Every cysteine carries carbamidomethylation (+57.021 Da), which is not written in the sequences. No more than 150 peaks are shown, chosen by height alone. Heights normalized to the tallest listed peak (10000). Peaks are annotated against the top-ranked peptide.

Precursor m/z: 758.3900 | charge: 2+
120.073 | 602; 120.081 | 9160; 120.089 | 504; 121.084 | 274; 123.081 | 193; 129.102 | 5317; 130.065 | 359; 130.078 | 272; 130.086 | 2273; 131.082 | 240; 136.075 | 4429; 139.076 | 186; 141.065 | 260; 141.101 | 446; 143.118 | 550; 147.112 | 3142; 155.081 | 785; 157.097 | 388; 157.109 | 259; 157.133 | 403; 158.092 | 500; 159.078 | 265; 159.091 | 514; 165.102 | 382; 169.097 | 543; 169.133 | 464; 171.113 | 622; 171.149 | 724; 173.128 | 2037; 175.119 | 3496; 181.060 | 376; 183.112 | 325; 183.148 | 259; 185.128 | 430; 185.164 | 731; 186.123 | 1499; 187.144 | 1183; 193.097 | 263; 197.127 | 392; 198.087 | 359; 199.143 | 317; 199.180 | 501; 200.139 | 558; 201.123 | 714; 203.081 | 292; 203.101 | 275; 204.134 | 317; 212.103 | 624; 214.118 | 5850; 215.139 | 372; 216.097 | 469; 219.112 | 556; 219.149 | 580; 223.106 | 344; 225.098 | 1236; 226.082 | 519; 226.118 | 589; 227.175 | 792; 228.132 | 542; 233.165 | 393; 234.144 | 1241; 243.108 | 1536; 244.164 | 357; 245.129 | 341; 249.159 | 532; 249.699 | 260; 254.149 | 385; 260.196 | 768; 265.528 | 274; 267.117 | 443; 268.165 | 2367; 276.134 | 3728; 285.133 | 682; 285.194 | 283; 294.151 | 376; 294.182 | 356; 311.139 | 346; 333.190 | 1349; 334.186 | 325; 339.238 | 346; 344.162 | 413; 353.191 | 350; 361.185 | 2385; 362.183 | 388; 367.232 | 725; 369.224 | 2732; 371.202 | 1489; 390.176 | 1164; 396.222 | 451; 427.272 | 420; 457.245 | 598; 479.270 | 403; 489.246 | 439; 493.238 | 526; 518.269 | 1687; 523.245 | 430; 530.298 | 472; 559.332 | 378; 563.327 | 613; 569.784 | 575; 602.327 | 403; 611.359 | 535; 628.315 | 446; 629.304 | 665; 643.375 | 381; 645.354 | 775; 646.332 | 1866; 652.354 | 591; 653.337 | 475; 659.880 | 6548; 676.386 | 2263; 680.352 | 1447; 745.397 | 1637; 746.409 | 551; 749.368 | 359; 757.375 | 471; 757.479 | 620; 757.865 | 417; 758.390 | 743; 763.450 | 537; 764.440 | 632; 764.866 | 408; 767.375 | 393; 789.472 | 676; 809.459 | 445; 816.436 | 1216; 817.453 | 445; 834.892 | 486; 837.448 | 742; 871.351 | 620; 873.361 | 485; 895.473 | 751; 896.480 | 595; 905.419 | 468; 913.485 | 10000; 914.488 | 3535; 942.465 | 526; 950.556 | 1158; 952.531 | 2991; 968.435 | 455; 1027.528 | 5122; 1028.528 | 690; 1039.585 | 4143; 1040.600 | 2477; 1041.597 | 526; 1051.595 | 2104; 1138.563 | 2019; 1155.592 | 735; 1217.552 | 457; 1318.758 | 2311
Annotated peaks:
147.112 → y1 +K
234.144 → y2 +S
371.202 → y3 +H
518.269 → y4 +F
646.332 → y5 +Q
745.397 → y6 +V
816.436 → y7 +A
913.485 → y8 +P
457.245 → y8^2+
1027.528 → y9 +N
1155.592 → y10 +Q
214.118 → b2 +(carb)-GL
361.185 → b3 +F
489.246 → b4 +Q
129.102 → y1-H2O
130.086 → y1-NH3
353.191 → y3-H2O
628.315 → y5-H2O
629.304 → y5-NH3
895.473 → y8-H2O
1138.563 → y10-NH3
569.784 → y10-NH3^2+
186.123 → a2
333.190 → a3
758.390 → parent^2+
141.101 → PA-CO internal
143.118 → AV-CO internal
169.097 → PA internal
171.113 → AV internal
200.139 → VQ-CO internal
212.103 → NP internal
225.098 → HS internal
228.132 → VQ internal
243.108 → QN internal
268.165 → PAV internal
276.134 → FQ internal
285.133 → FH internal
390.176 → FQN internal
396.222 → PAVQ internal
680.352 → PAVQFH internal
120.081 → immonium F
121.084 → immonium F M+1
896.480 → y8-H2O M+1
914.488 → y8 M+1
1028.528 → y9 M+1
Top candidate: (carb)-GLFQNPAVQFHSK (prob. 99%)
PTMs: carbamylation on the N-terminus
Formula: C69H102N20O19
Theoretical neutral mass: 1514.7630 Da
Precursor mass error: +1.6 ppm
Explained intensity: 51%
Cleavages seen: 11 of 12
Observed mass: 1514.765 Da

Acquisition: The specimen is from Homo sapiens. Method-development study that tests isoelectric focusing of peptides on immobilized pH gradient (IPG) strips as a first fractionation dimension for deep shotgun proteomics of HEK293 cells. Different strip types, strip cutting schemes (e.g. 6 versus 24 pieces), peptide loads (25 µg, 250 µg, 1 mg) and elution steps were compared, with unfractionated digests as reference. Sample conditions: run type: fraction series; strain: HEK293; material: cells; dose: 1 mg peptide; fraction: 06. Cleaved with trypsin. Peptide fragmentation: HCD.